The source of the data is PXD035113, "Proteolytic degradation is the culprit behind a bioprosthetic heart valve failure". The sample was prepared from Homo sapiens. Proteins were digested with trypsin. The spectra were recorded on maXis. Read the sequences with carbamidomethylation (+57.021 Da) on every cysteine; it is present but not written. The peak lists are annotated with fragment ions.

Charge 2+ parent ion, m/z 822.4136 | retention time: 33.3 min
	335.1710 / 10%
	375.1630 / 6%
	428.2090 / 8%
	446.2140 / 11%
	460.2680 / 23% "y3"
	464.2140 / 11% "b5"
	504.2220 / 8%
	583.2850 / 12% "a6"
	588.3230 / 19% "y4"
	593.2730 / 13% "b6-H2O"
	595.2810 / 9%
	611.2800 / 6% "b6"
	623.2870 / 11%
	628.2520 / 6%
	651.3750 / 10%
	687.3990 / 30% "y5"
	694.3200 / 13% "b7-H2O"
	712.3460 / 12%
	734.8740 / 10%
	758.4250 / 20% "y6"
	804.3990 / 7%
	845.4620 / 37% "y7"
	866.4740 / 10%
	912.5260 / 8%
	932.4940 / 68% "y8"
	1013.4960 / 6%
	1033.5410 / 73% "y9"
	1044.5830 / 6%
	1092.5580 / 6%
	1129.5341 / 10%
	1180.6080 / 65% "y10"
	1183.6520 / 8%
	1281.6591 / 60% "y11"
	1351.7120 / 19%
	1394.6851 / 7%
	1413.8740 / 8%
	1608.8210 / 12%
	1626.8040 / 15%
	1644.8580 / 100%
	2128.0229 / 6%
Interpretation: ASGFTFTSSAVQWVR (99%)
Modified residues: none
Chemical formula: C75H110N20O22
Theoretical neutral mass: 1642.8104 Da
Precursor mass error: +1.4 ppm
Share of listed intensity explained: 58%
Source protein: Immunoglobulin heavy variable 1-58 (IGHV1-58, A0A0C4DH39)
Residues: 43-57
Taxon: Homo sapiens